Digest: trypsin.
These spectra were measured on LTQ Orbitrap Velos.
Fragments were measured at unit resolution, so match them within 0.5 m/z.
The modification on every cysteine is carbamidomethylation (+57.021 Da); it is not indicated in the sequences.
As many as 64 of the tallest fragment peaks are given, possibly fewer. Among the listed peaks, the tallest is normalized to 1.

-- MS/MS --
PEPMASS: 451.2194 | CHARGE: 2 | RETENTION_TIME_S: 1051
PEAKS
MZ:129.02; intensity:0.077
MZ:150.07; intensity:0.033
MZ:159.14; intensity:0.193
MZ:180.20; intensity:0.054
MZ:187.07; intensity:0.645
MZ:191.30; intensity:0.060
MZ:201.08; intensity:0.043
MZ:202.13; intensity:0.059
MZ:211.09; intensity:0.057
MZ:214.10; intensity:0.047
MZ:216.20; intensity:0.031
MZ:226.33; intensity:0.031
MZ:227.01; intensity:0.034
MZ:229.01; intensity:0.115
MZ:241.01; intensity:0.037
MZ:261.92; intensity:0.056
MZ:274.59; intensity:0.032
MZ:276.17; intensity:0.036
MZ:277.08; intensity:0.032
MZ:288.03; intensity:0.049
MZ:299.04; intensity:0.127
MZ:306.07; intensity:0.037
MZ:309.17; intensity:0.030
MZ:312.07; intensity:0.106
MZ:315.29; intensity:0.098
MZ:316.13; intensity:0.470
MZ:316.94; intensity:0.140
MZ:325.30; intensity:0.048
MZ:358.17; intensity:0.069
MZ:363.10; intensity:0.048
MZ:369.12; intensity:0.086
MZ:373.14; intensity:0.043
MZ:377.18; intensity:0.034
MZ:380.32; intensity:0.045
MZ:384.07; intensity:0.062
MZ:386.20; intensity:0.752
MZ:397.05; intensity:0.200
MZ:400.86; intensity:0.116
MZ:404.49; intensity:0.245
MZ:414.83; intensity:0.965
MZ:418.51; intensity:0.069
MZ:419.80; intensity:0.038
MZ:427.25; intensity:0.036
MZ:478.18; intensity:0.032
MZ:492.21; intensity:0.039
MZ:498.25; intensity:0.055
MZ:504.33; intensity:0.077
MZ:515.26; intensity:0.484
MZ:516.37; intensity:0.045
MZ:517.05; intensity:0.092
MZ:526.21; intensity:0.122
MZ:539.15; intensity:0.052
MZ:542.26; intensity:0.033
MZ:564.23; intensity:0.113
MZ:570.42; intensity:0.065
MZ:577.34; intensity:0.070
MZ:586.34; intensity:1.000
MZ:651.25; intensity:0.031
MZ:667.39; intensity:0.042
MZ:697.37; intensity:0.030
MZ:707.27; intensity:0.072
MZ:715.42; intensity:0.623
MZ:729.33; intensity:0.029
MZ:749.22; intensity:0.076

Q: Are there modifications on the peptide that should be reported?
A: No, none to report.

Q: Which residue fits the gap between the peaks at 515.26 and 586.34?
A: Peak-to-peak difference 71.08; matches alanine (A), residue mass 71.04.

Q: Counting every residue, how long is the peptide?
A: 9 residues in total.

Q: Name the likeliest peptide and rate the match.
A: DAEAEAPAK
Conf.: 99%

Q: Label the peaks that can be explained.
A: 586.34 is y6, 386.20 is y4, 187.07 is b2, 715.42 is y7, 515.26 is y5, 316.13 is b3, 159.14 is a2, 315.29 is y3, 369.12 is b4-H2O, 516.37 is y5 isotope, 697.37 is y7-H2O

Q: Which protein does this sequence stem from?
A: C3H1-type domain-containing protein (LdCL_310005700, A0A3Q8ISC2), residues 172 to 180 (shared; other genes: 4).